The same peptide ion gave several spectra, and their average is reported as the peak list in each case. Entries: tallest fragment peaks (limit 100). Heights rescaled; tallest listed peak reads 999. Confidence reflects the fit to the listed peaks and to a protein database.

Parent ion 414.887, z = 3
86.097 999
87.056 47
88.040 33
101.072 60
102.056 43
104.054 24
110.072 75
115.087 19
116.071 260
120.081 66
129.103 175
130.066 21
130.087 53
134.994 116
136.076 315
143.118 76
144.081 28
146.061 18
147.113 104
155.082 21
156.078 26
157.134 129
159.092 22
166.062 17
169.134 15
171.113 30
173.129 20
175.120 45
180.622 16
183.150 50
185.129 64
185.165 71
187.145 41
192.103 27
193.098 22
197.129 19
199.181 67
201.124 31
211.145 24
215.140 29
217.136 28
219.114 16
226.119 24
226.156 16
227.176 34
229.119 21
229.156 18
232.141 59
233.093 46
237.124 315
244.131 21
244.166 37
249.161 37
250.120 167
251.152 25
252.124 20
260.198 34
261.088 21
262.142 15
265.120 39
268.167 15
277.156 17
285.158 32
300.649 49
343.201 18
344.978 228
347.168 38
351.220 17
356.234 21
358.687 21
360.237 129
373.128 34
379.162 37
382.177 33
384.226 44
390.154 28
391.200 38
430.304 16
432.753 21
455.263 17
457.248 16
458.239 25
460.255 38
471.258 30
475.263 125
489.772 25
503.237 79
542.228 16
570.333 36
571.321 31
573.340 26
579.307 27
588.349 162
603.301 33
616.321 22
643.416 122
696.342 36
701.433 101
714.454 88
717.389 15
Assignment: TYNYLLDGRK
Probability correct: 0.99
Modifications: none; Intensity explained: 49%
Ions assigned: imm L/I at 86.097; imm N at 87.056; imm D at 88.040; y1-H2O at 129.103; y1-NH3 at 130.087; imm Y at 136.076; y1 at 147.113; y3^2+ at 180.622; int(LL-CO) at 199.181; int(LD-CO) at 201.124; int(LL) at 227.176; int(LD) at 229.119; a2 at 237.124; int(YL-CO) at 249.161; b2 at 265.120; int(YL) at 277.156; y6^2+ at 351.220; y3 at 360.237; b3 at 379.162; int(NYL) at 391.200; y7^2+ at 432.753; y4-H2O at 457.248; y4-NH3 at 458.239; y4 at 475.263; y8^2+ at 489.772; b4 at 542.228; y5-H2O at 570.333; y5 at 588.349; y6 at 701.433

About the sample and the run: Species: Escherichia coli. How were the ions fragmented? By HCD.